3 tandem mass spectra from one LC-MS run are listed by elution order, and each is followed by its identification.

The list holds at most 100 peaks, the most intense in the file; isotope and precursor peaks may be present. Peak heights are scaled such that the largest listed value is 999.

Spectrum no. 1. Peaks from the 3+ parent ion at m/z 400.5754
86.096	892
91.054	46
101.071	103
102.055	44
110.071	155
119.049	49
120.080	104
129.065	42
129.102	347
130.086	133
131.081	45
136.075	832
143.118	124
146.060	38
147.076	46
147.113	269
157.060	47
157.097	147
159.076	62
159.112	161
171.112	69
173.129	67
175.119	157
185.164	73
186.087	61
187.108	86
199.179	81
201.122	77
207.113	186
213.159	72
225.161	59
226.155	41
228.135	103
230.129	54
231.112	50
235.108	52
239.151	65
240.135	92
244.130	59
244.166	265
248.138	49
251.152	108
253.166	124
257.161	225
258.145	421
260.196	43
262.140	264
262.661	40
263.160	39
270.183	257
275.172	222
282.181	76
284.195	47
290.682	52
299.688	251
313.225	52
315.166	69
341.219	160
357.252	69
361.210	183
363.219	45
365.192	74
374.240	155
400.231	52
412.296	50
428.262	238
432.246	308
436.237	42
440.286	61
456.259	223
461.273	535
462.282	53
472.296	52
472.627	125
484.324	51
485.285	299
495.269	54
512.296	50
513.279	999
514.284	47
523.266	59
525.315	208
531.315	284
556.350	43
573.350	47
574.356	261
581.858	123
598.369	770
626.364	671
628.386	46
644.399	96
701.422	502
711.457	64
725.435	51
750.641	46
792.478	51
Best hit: LRGEGILSVQK (near certain, 99%)
Mods: none
Chemical formula: C52H94N16O16
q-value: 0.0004
Taxon: Toxoplasma gondii
Order not fixed by the main ion series: L1-E4
Peak identities: 147.113 = y1 | 275.172 = y2 | 374.240 = y3 | 461.273 = y4 | 574.356 = y5 | 456.259 = b4 | 513.279 = b5 | 626.364 = b6 | 129.102 = y1-H2O | 130.086 = y1-NH3 | 257.161 = y2-H2O | 258.145 = y2-NH3 | 556.350 = y5-H2O | 253.166 = b2-NH3 | 495.269 = b5-H2O | 248.138 = b5-H2O²⁺ | 428.262 = a4 | 485.285 = a5 | 598.369 = a6 | 284.195 = internal GIL | 315.166 = internal SVQ | 86.096 = L/I immonium | 101.071 = Q immonium | 102.055 = E immonium | 514.284 = b5 M+1

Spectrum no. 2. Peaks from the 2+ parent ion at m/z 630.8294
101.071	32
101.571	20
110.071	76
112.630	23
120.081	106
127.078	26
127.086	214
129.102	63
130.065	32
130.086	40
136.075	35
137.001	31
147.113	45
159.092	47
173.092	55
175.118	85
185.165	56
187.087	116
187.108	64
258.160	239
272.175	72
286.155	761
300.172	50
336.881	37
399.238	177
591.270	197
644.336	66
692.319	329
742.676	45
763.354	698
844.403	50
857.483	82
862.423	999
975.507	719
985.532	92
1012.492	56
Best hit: VWIVATGQC[Carbamidomethyl]AR (near certain, 99%)
Mods: carbamidomethylation on C9
Chemical formula: C55H89N17O15S
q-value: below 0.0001
Taxon: Toxoplasma gondii
Order not fixed by the main ion series: V1-W2, G7-A10
Peak identities: 175.118 = y1 | 591.270 = y5 | 692.319 = y6 | 763.354 = y7 | 862.423 = y8 | 975.507 = y9 | 286.155 = b2 | 399.238 = b3 | 844.403 = y8-H2O | 258.160 = a2 | 173.092 = internal AT | 272.175 = internal WI-CO | 300.172 = internal WI | 101.071 = Q immonium | 159.092 = W immonium

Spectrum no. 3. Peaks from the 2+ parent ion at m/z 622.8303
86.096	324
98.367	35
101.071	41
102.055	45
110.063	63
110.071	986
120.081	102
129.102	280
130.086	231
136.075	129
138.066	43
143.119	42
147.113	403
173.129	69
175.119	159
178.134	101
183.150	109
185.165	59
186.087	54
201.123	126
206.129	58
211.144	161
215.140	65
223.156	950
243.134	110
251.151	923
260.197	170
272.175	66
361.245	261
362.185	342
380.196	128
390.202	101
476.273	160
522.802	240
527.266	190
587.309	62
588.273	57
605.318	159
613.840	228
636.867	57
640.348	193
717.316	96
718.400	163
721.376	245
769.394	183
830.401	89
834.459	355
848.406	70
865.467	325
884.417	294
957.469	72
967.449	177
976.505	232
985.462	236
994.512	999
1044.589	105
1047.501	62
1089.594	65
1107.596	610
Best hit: HLEFLEDTLK (near certain, 99%)
Mods: none
Chemical formula: C57H89N13O18
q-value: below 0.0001
Taxon: Toxoplasma gondii
Order not fixed by the main ion series: none
Peak identities: 147.113 = y1 | 260.197 = y2 | 361.245 = y3 | 476.273 = y4 | 605.318 = y5 | 718.400 = y6 | 865.467 = y7 | 994.512 = y8 | 1107.596 = y9 | 251.151 = b2 | 380.196 = b3 | 527.266 = b4 | 640.348 = b5 | 769.394 = b6 | 884.417 = b7 | 985.462 = b8 | 129.102 = y1-H2O | 130.086 = y1-NH3 | 587.309 = y5-H2O | 976.505 = y8-H2O | 1089.594 = y9-H2O | 362.185 = b3-H2O | 967.449 = b8-H2O | 223.156 = a2 | 957.469 = a8 | 215.140 = internal TL | 243.134 = internal LE | 390.202 = internal LEF | 86.096 = L/I immonium | 102.055 = E immonium | 110.071 = H immonium | 120.081 = F immonium

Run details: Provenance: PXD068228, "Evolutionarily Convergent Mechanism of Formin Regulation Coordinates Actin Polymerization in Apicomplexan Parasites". Taxon: Toxoplasma gondii ME49. The peptides come from proteins digested with trypsin. Data acquired on Orbitrap Eclipse.